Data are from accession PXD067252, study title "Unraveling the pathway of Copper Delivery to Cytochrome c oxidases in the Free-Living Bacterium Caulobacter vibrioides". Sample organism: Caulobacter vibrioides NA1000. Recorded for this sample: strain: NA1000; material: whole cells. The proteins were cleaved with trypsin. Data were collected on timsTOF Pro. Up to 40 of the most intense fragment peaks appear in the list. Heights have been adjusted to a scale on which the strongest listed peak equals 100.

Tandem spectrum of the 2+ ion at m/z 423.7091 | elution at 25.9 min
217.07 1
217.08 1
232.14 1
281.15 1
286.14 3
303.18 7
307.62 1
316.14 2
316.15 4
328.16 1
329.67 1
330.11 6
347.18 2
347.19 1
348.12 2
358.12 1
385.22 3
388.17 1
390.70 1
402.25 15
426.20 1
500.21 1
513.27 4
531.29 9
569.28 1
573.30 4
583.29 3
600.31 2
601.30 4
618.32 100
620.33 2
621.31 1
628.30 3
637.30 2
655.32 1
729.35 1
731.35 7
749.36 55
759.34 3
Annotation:
217.08 → int SE
303.18 → y3
316.14 → b3
316.15 → int SEV
385.22 → y4-17
402.25 → y4
513.27 → y5-18
531.29 → y5
600.31 → y6-18
601.30 → y6-17
618.32 → y6
731.35 → y7-18
749.36 → y7
Sequence: PMSEVAGR (prob. 99%)
PTMs: none
Chemical formula: C34H59N11O12S
Monoisotopic mass: 845.4065 Da
Share of listed intensity explained: 81%
Bond coverage: 5 of 7
Protein match: Alanine dehydrogenase (CCNA_03689, A0A0H3CC84)
Location: 132-139
Species: Caulobacter vibrioides
Observed mass: 845.404 Da